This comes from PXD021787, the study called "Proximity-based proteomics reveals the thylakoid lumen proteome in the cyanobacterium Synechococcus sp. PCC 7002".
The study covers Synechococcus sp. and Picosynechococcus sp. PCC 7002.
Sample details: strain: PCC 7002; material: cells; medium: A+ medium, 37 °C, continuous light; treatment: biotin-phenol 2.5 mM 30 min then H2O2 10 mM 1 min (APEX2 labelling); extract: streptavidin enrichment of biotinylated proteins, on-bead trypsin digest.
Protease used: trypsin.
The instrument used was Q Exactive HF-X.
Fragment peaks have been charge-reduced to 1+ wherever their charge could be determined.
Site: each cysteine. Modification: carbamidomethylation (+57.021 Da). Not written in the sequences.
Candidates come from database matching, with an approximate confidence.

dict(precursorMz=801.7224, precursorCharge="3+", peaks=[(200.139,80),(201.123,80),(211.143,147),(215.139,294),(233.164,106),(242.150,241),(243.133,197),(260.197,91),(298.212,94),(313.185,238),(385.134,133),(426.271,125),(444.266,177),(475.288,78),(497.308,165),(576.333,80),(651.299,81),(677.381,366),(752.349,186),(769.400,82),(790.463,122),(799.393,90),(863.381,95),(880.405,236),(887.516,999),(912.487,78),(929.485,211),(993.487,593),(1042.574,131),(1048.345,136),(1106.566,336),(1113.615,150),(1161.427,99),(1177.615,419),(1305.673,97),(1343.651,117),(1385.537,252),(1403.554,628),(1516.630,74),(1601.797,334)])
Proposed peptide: ELLSEYDFPGDDIPITTGSALK and a sodium ion in place of a proton (+21.982 Da), position not fixed by the fragments
Confidence in the match: tentative, 40%
Close rivals: something unlisted - tentative, 60%
Neutral mass: 2402.145 Da
Peaks accounted for:
887.516 y9
1403.554 b12
677.381 y7
215.139 a2
1385.537 b12-H2O
243.133 b2
444.266 y9^2
211.143 internal-IP
385.134 internal-PGDD
790.463 y8
260.197 y2
201.123 y4-NH3^2
576.333 y6
475.288 y5
1516.630 b13